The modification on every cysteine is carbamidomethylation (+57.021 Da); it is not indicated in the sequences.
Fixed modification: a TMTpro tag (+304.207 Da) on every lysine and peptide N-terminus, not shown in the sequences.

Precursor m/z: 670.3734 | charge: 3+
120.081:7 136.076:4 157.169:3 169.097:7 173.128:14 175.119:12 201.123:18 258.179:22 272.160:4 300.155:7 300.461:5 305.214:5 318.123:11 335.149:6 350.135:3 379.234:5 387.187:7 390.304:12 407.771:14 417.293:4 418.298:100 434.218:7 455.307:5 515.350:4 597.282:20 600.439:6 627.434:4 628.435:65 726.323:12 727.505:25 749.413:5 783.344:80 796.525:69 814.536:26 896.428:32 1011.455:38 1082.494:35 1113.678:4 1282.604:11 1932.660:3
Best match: IPLVSLADLGEYVCR (99%)
Modifications: only the fixed ones
Intensity explained: 88%
Source protein: Basement membrane-specific heparan sulfate proteoglycan core protein (HSPG2, A0A9F5JAX4)
Measured neutral mass: 2008.098 Da
Marked peaks: [(418.298, "b(1)"), (783.344, "y(6)"), (796.525, "b(5)-H2O"), (628.435, "b(3)"), (1011.455, "y(8)"), (1082.494, "y(9)"), (896.428, "y(7)"), (814.536, "b(5)"), (727.505, "b(4)"), (597.282, "y(4)"), (201.123, "int SL"), (173.128, "int SL-CO"), (390.304, "a(1)"), (726.323, "y(5)"), (175.119, "y(1)"), (1282.604, "y(11)"), (318.123, "y(2)-NH3"), (434.218, "y(3)"), (300.155, "int LAD"), (387.187, "int SLAD"), (335.149, "y(2)"), (600.439, "a(3)"), (305.214, "intact tag"), (1113.678, "b(8)"), (515.350, "b(2)"), (272.160, "int SLA"), (136.076, "imm Y"), (350.135, "int GEY")]

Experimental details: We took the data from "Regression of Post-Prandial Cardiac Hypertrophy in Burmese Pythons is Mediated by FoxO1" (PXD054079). The sample originates from Python bivittatus. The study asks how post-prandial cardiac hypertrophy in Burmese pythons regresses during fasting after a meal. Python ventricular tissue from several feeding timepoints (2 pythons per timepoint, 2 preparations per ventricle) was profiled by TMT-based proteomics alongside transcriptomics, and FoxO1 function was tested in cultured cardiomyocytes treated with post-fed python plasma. Sample details: material: heart ventricle tissue; mixed: pooled feeding timepoints (TMT multiplex). Cleavage enzyme: trypsin. The experiment used Q Exactive HF-X as its mass spectrometer. These are deconvoluted peaks, so an ion of higher charge, the precursor included, can appear at its 1+ m/z.